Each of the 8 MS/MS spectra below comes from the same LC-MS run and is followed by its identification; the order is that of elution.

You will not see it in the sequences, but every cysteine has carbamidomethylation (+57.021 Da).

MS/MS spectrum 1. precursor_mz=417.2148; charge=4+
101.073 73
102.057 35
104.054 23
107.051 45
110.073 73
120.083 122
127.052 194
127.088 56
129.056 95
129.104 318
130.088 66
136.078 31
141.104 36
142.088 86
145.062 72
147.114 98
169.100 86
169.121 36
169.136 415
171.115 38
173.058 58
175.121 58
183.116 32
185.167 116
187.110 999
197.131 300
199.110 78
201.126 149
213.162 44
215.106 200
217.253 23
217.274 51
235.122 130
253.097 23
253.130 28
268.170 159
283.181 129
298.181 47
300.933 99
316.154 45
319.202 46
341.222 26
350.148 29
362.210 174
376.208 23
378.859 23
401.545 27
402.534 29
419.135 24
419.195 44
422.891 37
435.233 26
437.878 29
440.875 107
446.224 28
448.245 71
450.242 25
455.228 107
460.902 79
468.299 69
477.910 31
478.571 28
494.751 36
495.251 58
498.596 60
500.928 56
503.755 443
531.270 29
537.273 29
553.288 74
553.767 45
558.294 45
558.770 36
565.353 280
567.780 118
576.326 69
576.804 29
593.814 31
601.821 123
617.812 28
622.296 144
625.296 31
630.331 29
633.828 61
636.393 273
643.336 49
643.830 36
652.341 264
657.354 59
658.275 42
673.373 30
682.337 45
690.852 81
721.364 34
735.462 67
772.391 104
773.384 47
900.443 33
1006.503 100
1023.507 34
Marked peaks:
ion	m/z
y(1)	147.114
y(3)	319.202
y(4)	448.245
y(6)(2+)	362.210
y(11)(2+)	633.828
y(11)(3+)	422.891
y(12)(2+)	690.852
y(12)(3+)	460.902
y(13)(3+)	498.596
b(2)	173.058
y(1)-18	129.104
y(1)-17	130.088
y(2)-17	201.126
y(9)-17	1006.503
y(9)-17(2+)	503.755
y(12)-17(2+)	682.337
b(6)-18	625.296
a(2)	145.062
immonium E	102.057
immonium F	120.083
ID: GDINDKANDFKETAK (near certain)
Share of listed intensity explained: 24%; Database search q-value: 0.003; Order not fixed by the main ion series: G1-D2, D5-D9, F10-K11, T13-A14

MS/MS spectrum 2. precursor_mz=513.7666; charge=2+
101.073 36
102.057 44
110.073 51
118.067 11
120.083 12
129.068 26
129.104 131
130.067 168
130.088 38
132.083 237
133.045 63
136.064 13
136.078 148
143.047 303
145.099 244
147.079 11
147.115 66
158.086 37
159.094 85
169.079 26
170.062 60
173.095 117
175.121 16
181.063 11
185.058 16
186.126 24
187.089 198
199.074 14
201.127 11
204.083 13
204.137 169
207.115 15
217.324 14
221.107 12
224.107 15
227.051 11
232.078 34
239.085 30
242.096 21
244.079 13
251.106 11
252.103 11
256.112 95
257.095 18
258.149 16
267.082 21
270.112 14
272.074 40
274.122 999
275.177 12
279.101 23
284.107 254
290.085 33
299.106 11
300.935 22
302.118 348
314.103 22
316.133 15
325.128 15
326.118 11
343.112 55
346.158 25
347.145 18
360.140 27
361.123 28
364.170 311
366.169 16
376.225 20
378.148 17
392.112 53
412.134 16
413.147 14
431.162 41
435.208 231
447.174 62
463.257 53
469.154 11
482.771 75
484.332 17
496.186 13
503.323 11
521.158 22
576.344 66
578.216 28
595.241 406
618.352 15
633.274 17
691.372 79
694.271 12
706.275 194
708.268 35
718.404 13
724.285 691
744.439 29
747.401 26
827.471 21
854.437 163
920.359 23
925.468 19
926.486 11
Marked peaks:
ion	m/z
y(1)	147.115
y(2)	275.177
y(3)	376.225
y(4)	463.257
y(5)	576.344
y(6)	691.372
y(7)	854.437
y(8)	925.468
b(2)	173.095
y(1)-18	129.104
y(1)-17	130.088
y(2)-17	258.149
a(2)	145.099
immonium Q	101.073
immonium Y	136.078
ID: TAYDISTQK (very likely)
Share of listed intensity explained: 16%; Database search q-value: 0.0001; Protein match: Purine nucleoside phosphorylase DeoD-type (deoD, A0A7Z8CX75); Order not fixed by the main ion series: none
Probably mixed in: DWECACGK [z=2] - y(2) 204.137, b(2) 302.118, y(3) 364.170, b(3) 431.162, y(4) 435.208, y(5) 595.241, y(6) 724.285

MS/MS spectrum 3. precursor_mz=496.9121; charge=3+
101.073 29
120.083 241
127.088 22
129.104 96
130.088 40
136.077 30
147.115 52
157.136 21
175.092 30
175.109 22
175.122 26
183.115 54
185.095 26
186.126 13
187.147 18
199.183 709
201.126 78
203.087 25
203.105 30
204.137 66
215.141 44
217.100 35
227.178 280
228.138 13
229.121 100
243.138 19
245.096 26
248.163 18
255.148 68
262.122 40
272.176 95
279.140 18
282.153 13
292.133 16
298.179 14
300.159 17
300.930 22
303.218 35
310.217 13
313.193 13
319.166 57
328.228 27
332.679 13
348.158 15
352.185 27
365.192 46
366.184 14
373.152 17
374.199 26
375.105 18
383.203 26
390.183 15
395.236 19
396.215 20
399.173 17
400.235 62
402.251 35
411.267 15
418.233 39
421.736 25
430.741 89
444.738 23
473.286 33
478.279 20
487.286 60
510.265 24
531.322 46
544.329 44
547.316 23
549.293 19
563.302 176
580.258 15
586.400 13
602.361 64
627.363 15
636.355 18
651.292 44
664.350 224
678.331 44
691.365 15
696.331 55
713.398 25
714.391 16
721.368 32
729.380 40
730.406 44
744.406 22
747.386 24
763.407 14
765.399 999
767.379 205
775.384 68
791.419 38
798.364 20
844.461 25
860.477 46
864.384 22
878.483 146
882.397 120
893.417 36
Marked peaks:
ion	m/z
y(1)	175.122
y(4)	402.251
y(5)	473.286
y(6)	544.329
y(7)	691.365
b(5)	580.258
b(6)	651.292
b(7)	798.364
y(7)-64	627.363
immonium Q	101.073
immonium F	120.083
ID: HEQNAAFM[Oxidation]AAGIGR (very likely)
Share of listed intensity explained: 9%; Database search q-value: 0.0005; Order not fixed by the main ion series: H1-A5, G11-G13
Probably mixed in: FNQALVDGK [z=2] - y(1) 147.115, y(2) 204.137, b(2) 262.122, y(3) 319.166, b(3) 390.183, y(4) 418.233, y(5) 531.322, y(6) 602.361, y(8) 844.461

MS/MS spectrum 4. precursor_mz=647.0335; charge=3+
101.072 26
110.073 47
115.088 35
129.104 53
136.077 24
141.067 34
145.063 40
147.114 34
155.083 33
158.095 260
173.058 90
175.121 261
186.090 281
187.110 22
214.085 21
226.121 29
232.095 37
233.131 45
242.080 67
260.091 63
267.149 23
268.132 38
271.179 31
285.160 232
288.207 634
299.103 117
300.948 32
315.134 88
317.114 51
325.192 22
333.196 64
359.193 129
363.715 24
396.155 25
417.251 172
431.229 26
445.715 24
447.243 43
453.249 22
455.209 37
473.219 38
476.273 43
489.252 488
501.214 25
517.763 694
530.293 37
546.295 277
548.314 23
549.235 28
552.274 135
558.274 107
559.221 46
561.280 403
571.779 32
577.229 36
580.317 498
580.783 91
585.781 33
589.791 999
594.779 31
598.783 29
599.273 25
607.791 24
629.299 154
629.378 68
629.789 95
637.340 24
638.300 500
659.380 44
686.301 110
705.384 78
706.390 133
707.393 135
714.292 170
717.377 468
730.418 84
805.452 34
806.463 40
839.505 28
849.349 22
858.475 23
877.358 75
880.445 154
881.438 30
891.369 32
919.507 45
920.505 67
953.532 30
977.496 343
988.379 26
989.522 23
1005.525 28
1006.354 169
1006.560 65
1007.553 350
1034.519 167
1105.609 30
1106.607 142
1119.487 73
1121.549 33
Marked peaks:
ion	m/z
y(1)	147.114
y(5)	546.295
y(6)	659.380
y(7)	730.418
y(8)	858.475
y(17)(2+)	919.507
b(4)	431.229
b(5)	530.293
b(6)	629.378
b(7)(2+)	363.715
b(8)	839.505
y(1)-18	129.104
immonium Q	101.072
ID: TSNKVVPLNQQAIPSQSK (very likely)
Share of listed intensity explained: 7%; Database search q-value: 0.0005; Protein match: Cell division protein SepF (sepF, A0AAW8RAY9); Order not fixed by the main ion series: S2-K4, N9-Q10, P14-S17
Probably mixed in: DGSGPYHYELR [z=2] - b(2) 173.058, y(1) 175.121, b(3) 260.091, y(2) 288.207, b(4) 317.114, y(3) 417.251, b(6) 577.229, y(4) 580.317, b(7) 714.292, y(5) 717.377, b(8) 877.358, y(6) 880.445, y(7) 977.496, y(8) 1034.519, b(10) 1119.487, y(9) 1121.549

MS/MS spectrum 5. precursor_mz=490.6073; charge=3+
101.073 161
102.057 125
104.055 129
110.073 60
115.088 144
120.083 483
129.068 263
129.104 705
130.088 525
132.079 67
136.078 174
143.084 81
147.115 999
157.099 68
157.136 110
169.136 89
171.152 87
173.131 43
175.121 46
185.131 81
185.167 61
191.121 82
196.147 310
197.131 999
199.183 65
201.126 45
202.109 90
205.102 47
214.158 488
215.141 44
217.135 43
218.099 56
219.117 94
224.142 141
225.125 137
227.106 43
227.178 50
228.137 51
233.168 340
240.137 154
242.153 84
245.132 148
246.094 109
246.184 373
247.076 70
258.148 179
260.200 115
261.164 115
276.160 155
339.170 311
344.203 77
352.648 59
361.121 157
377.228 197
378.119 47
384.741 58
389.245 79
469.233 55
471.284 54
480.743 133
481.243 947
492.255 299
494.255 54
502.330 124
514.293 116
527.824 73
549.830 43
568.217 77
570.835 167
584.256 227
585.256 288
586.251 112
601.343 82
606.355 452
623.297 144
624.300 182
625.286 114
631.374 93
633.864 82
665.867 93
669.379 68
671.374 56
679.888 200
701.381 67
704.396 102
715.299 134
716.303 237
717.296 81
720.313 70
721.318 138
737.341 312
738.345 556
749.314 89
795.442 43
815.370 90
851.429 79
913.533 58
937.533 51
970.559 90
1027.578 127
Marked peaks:
ion	m/z
y(1)	147.115
y(2)	276.160
y(3)	389.245
y(4)	502.330
y(5)	631.374
y(8)	970.559
y(9)(2+)	549.830
y(1)-18	129.104
y(1)-17	130.088
y(2)-18	258.148
y(11)-18(2+)	669.379
immonium Q	101.073
immonium E	102.057
ID: NQEKPELELIEK (very likely)
Share of listed intensity explained: 20%; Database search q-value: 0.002; Order not fixed by the main ion series: N1-E3, P5-L7

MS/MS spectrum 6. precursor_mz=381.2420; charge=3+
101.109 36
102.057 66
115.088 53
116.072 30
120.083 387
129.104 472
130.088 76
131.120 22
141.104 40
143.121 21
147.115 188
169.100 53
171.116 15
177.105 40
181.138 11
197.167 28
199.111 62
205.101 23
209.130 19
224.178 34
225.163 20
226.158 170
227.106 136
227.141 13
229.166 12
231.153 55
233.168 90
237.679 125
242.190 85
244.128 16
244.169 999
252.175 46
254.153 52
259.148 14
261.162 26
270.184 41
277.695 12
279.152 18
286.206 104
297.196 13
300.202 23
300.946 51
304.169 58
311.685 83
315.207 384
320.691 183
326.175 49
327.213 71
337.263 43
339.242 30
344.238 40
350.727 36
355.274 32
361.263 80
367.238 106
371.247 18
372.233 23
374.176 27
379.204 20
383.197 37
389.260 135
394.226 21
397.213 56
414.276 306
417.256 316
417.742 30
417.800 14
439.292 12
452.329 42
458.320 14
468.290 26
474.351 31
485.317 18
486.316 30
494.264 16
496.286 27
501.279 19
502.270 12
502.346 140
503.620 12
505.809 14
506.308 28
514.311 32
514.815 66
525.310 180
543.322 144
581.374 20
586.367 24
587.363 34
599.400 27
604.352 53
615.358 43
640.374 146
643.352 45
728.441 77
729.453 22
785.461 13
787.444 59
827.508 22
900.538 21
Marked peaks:
ion	m/z
y(1)	147.115
y(2)	244.169
y(3)	315.207
y(4)	414.276
y(5)	543.322
y(6)	640.374
y(6)(2+)	320.691
y(7)	787.444
y(7)(2+)	394.226
y(8)	900.538
y(9)(2+)	514.815
b(2)	242.190
b(3)	355.274
b(4)	502.346
b(5)	599.400
b(5)(2+)	300.202
b(6)	728.441
b(7)	827.508
y(1)-18	129.104
y(1)-17	130.088
y(2)-18	226.158
y(2)-17	227.141
y(3)-18	297.196
y(5)-18	525.310
y(6)-18(2+)	311.685
y(9)-18(2+)	505.809
y(9)-17(2+)	506.308
b(2)-18	224.178
b(2)-17	225.163
b(3)-18	337.263
b(4)-17	485.317
a(4)	474.351
internal AP-28	141.104
internal VA-28	143.121
internal AP	169.100
internal VA	171.116
internal PE-28	199.111
internal PE	227.106
internal LF-28	233.168
internal LF	261.162
internal PEV	326.175
internal FPE	374.176
internal KLF	389.260
internal PEVA	397.213
internal KLFP	486.316
internal PEVAP	494.264
immonium K	101.109
immonium E	102.057
immonium F	120.083
ID: IKLFPEVAPK (near certain)
Share of listed intensity explained: 72%; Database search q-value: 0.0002; Protein match: Peptidyl-prolyl cis-trans isomerase (CKN69_05290, A0A2R8A264); Order not fixed by the main ion series: none

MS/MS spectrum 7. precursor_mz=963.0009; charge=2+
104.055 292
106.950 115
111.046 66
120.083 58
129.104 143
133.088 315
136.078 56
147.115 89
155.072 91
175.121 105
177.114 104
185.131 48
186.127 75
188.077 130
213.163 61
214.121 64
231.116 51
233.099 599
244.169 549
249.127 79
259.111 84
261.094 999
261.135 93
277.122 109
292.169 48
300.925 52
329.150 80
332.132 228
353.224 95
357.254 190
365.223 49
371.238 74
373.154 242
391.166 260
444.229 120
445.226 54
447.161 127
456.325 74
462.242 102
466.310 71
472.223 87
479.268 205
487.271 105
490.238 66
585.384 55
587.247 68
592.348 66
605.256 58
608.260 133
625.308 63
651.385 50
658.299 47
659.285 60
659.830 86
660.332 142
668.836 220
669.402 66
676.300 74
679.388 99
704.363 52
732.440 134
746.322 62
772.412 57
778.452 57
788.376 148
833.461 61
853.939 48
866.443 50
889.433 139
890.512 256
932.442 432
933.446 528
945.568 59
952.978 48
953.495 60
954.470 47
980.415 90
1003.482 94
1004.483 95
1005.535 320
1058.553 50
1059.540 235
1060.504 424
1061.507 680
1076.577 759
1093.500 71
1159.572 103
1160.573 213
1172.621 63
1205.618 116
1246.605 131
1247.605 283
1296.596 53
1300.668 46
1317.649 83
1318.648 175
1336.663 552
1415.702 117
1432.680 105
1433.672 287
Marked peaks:
ion	m/z
y(1)	175.121
y(6)	788.376
y(7)	889.433
y(9)	1059.540
y(10)	1172.621
y(11)	1300.668
y(12)	1415.702
y(13)(2+)	772.412
y(14)(2+)	853.939
b(5)	625.308
b(7)	866.443
b(8)(2+)	462.242
p-17(2+)	954.470
immonium F	120.083
immonium Y	136.078
ID: AFYKDQLGITPQSWDR (very likely)
Share of listed intensity explained: 9%; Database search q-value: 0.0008; Order not fixed by the main ion series: A1-F2, P11-D15

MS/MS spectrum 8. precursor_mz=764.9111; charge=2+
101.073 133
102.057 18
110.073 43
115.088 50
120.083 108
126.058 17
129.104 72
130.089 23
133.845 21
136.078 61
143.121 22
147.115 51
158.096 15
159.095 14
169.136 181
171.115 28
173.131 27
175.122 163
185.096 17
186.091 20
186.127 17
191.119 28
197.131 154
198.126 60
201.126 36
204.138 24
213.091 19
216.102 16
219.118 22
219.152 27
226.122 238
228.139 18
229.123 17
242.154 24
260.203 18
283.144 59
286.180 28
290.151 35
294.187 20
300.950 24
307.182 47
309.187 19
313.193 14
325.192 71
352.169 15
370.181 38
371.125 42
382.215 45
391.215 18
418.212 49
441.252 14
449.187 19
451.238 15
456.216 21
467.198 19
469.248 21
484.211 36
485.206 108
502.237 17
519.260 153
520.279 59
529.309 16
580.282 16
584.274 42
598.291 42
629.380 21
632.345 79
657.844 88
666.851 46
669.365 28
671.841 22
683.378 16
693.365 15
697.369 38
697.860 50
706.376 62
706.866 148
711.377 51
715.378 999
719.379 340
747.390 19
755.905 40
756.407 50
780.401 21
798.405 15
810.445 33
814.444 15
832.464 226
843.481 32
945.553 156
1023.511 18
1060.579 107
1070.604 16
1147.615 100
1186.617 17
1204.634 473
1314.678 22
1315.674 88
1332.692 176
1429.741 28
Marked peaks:
ion	m/z
y(1)	175.122
y(2)	290.151
y(3)	418.212
y(4)	519.260
y(5)	632.345
y(6)	719.379
y(7)	832.464
y(8)	945.553
y(9)	1060.579
y(10)	1147.615
y(11)	1204.634
y(12)	1332.692
y(12)(2+)	666.851
y(13)	1429.741
y(13)(2+)	715.378
b(2)	197.131
b(3)	325.192
b(4)	382.215
b(5)	469.248
b(6)	584.274
b(7)	697.369
b(8)	810.445
y(1)-17	158.096
y(4)-17	502.237
y(11)-18	1186.617
y(12)-18	1314.678
y(12)-17	1315.674
y(12)-18(2+)	657.844
y(13)-18(2+)	706.376
y(13)-17(2+)	706.866
b(3)-18	307.182
b(5)-18	451.238
a(2)	169.136
a(5)	441.252
a(7)	669.365
p-18(2+)	755.905
p-17(2+)	756.407
internal LS-28	173.131
internal QG	186.091
internal PQ-28	198.126
internal LS	201.126
internal PQ	226.122
internal DL	229.123
internal PQG	283.144
internal PQGSD	485.206
internal PQGSDL	598.291
immonium Q	101.073
ID: VPQGSDLLSITQDR (near certain)
Share of listed intensity explained: 78%; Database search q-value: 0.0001; Protein match: N5-carboxyaminoimidazole ribonucleotide synthase (purK, A0AAW8RAD9); Order not fixed by the main ion series: none

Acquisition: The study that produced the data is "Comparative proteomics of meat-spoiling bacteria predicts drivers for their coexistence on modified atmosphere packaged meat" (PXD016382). Five meat-spoiling bacteria (Brochothrix thermosphacta and four lactic acid bacteria of the genera Carnobacterium and Leuconostoc) were grown in a meat simulation medium under constant aeration with air, 100% N2, 30% CO2/70% O2 or 30% CO2/70% N2. The study asks how oxygen and carbon dioxide reshape each species' proteome, using label-free quantitative proteomics of exponential-phase cells from triplicate cultures. Sample details: material: bacterial cells; medium: meat simulation medium; time: exponential growth phase. Proteins were subjected to digestion with trypsin. The fragmentation method was HCD, and the measurements were made on Q Exactive HF-X.